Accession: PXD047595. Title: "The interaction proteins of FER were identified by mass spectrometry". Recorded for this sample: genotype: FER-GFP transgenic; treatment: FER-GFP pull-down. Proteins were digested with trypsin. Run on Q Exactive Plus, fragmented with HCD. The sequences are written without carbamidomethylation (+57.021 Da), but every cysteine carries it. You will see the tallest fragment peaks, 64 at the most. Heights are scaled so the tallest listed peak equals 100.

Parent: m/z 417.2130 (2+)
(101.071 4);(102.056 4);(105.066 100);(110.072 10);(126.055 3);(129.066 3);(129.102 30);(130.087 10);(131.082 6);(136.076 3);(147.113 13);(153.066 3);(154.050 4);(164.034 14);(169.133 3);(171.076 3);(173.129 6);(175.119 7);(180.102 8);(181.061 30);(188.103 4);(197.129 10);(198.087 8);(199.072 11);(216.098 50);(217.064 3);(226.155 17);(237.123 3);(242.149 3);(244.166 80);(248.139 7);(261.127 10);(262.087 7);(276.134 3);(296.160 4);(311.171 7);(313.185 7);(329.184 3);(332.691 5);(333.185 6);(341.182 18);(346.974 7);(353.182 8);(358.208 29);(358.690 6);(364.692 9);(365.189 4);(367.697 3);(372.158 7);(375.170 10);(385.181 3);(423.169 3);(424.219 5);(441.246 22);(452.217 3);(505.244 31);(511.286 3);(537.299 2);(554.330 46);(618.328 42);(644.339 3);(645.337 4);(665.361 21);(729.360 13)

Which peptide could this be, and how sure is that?
SQIM[Oxidation]NPK
Certainty: confident, 99%

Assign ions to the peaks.
147.113 y1, 244.166 y2, 358.208 y3, 505.244 y4, 618.328 y5, 216.098 b2, 329.184 b3, 129.102 y1-H2O, 130.087 y1-NH3, 226.155 y2-H2O, 341.182 y3-NH3, 441.246 y4-CH4SO, 554.330 y5-CH4SO, 729.360 y6-NH3, 198.087 b2-H2O, 199.072 b2-NH3, 311.171 b3-H2O, 188.103 a2, 375.170 int IM[Oxidation]N, 101.071 Imm-Q

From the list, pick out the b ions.
b2 and b3.

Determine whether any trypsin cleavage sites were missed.
The peptide contains none.

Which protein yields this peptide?
Receptor-like protein kinase FERONIA (FER, Q9SCZ4), residues 887 to 893 (shared; other genes: 4).

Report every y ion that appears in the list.
y1, y2, y3, y4 and y5.